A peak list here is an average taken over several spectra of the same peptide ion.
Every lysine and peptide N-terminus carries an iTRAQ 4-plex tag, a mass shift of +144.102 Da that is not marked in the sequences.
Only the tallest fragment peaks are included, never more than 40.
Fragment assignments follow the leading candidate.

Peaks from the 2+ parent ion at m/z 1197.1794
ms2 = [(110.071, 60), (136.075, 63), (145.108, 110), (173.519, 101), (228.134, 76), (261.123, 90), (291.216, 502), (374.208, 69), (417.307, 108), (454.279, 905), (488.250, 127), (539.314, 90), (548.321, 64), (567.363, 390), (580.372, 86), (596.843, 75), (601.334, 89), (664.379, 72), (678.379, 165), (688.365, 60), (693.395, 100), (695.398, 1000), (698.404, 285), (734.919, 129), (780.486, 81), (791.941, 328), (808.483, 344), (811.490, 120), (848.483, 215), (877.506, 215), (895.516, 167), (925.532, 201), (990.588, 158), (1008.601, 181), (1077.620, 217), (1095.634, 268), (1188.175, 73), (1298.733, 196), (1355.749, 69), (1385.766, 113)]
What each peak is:
mz,ion
136.075,immonium Y
145.108,cleaved tag
228.134,internal IN
261.123,internal PY
291.216,y1+
374.208,internal PYI
417.307,b1+
454.279,y2+
488.250,internal PYIN
567.363,y3+
580.372,b2+
596.843,b8++
601.334,internal PYINL
678.379,b9++
695.398,b3+
698.404,y4+
734.919,b10++
780.486,a4+
791.941,b11++
808.483,b4+
811.490,y5+
848.483,b12++
877.506,b5-H2O+
895.516,b5+
925.532,y6+
990.588,b6-H2O+
1008.601,b6+
1077.620,b7-H2O+
1095.634,b7+
1188.175,p-H2O++
1298.733,y9+
1355.749,b9+
1385.766,y10+
Possible sequences:
1. KYDISLSPYINLMIYK | 99%
PTMs: only the fixed ones
Chemical formula: C105[13C]9H181N22[15N]3O28S
Monoisotopic mass: 2392.3442 Da
Matched intensity: 93%
Bonds covered: 15 of 15

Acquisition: Organism(s): Plasmodium falciparum. The data were collected using HCD fragmentation.